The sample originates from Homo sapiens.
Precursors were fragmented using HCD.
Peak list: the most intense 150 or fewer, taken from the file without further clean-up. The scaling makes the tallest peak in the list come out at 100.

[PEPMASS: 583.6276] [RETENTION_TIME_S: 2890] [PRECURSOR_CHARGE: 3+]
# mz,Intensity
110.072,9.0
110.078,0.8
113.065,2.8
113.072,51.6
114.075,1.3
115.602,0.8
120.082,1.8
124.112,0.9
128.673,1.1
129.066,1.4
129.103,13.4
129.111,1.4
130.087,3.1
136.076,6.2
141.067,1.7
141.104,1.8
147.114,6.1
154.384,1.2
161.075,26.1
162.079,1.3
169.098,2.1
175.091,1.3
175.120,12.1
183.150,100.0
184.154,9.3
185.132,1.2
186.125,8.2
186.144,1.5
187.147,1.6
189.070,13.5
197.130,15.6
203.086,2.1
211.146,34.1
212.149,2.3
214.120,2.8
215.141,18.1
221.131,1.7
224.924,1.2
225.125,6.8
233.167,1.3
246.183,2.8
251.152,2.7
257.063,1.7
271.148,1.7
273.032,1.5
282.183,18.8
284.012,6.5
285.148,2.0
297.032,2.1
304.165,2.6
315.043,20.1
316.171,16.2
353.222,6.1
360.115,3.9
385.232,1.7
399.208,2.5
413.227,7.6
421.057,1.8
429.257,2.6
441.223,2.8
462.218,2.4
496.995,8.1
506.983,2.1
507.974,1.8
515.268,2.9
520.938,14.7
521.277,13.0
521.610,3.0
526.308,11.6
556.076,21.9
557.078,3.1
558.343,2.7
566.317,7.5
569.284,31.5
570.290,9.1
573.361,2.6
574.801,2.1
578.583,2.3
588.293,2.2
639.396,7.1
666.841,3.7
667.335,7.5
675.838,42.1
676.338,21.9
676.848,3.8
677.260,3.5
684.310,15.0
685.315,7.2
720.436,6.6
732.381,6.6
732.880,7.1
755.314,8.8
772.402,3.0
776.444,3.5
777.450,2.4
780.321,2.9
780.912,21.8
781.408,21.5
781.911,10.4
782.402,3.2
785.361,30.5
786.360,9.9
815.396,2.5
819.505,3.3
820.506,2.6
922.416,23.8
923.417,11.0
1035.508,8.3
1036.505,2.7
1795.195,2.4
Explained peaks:
- y(1), 175.120
- y(2), 304.165
- y(3), 441.223
- y(5), 569.284
- y(5)²⁺, 285.148
- y(6), 684.310
- y(7), 785.361
- y(8), 922.416
- y(9), 1035.508
- y(10)²⁺, 574.801
- y(12)²⁺, 675.838
- y(13)²⁺, 732.381
- y(14)²⁺, 780.912
- y(14)³⁺, 520.938
- b(2), 189.070
- b(4), 399.208
- y(12)-H2O²⁺, 666.841
- y(12)-NH3²⁺, 667.335
- y(14)-NH3²⁺, 772.402
- a(2), 161.075
- internal PIA, 282.183
- internal IAM, 316.171
- internal MPIA, 413.227
- internal IAML, 429.257
- internal PIAML, 526.308
- internal PIAMLL, 639.396
- imm H, 110.072
- a(2) isotope, 162.079
- y(14)³⁺ isotope, 521.277
- y(14)³⁺ 2nd isotope, 521.610
- y(5) isotope, 570.290
- y(12)²⁺ isotope, 676.338
- y(6) isotope, 685.315
- y(13)²⁺ isotope, 732.880
- y(14)²⁺ isotope, 781.408
- y(14)²⁺ 2nd isotope, 781.911
- y(7) isotope, 786.360
- y(8) isotope, 923.417
- y(9) isotope, 1036.505
Possible sequences:
1) GMPIAMLLHTDGAHER	0.99
Mods: none
Precursor mass error: +6.4 ppm
Share of listed intensity explained: 50%
Bond coverage: 12 of 15
Taxon: Homo sapiens
Order not fixed by the main ion series: G1-M2, A5-M6, G12-A13